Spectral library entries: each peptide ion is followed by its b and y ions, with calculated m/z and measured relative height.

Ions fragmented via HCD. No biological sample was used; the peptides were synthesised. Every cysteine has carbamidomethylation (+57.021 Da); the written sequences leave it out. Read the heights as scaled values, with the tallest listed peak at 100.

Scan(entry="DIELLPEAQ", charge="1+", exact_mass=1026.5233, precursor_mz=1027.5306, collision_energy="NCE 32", peak_list=[(147.08, 4.0, "y1"), (218.11, 14.0, "y2"), (229.12, 30.0, "b2"), (347.16, 2.0, "y3"), (358.16, 100.0, "b3"), (444.21, 63.0, "y4"), (471.24, 41.0, "b4"), (557.29, 6.0, "y5"), (584.33, 3.0, "b5")])

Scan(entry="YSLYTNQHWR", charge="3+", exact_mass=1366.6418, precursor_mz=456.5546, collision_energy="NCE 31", peak_list=[(175.12, 25.0, "y1"), (249.63, 3.0, "y3^2+"), (251.10, 27.0, "b2"), (313.66, 3.0, "y4^2+"), (361.20, 56.0, "y2"), (364.19, 7.0, "b3"), (370.68, 16.0, "y5^2+"), (421.21, 58.0, "y6^2+"), (498.26, 44.0, "y3"), (502.74, 91.0, "y7^2+"), (559.28, 30.0, "y8^2+"), (602.80, 33.0, "y9^2+"), (626.32, 29.0, "y4"), (740.36, 61.0, "y5"), (841.41, 100.0, "y6"), (1004.47, 50.0, "y7")])

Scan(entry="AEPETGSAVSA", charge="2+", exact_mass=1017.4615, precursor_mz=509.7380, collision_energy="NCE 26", peak_list=[(177.09, 100.0, "y2"), (201.09, 41.0, "b2"), (276.16, 6.0, "y3"), (592.29, 5.0, "y7"), (672.28, 8.0, "b7"), (743.32, 30.0, "b8"), (818.39, 19.0, "y9"), (842.39, 28.0, "b9")])

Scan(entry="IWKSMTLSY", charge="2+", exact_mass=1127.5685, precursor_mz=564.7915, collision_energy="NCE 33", peak_list=[(182.08, 100.0, "y1"), (269.11, 93.0, "y2"), (300.17, 23.0, "b2"), (374.20, 1.0, "b6^2+"), (382.20, 3.0, "y3"), (428.27, 4.0, "b3"), (474.25, 2.0, "b8^2+"), (515.30, 9.0, "b4"), (646.34, 3.0, "b5"), (747.39, 19.0, "b6"), (829.41, 41.0, "y7"), (860.47, 10.0, "b7"), (947.50, 4.0, "b8"), (1015.49, 20.0, "y8")])

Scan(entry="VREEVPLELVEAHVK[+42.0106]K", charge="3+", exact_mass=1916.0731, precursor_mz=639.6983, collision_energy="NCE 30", peak_list=[(147.11, 12.0, "y1"), (277.18, 4.0, "y4^2+"), (307.17, 2.0, "b5^2+"), (312.70, 8.0, "y5^2+"), (317.22, 26.0, "y2"), (355.70, 43.0, "b6^2+"), (377.22, 9.0, "y6^2+"), (412.24, 7.0, "b7^2+"), (416.29, 18.0, "y3"), (426.75, 23.0, "y7^2+"), (476.76, 45.0, "b8^2+"), (483.29, 16.0, "y8^2+"), (514.26, 14.0, "b4"), (533.30, 19.0, "b9^2+"), (547.81, 5.0, "y9^2+"), (553.35, 29.0, "y4"), (582.83, 4.0, "b10^2+"), (613.33, 94.0, "b5"), (624.38, 39.0, "y5"), (647.36, 2.0, "b11^2+"), (652.88, 7.0, "y11^2+"), (751.40, 7.0, "b13^2+"), (753.43, 72.0, "y6"), (800.94, 6.0, "b14^2+"), (823.47, 39.0, "b7"), (852.49, 51.0, "y7"), (885.99, 13.0, "b15^2+"), (952.51, 100.0, "b8"), (965.58, 25.0, "y8"), (1065.59, 36.0, "b9"), (1094.62, 16.0, "y9"), (1164.66, 5.0, "b10"), (1207.70, 3.0, "y10"), (1293.70, 2.0, "b11"), (1364.74, 6.0, "b12")])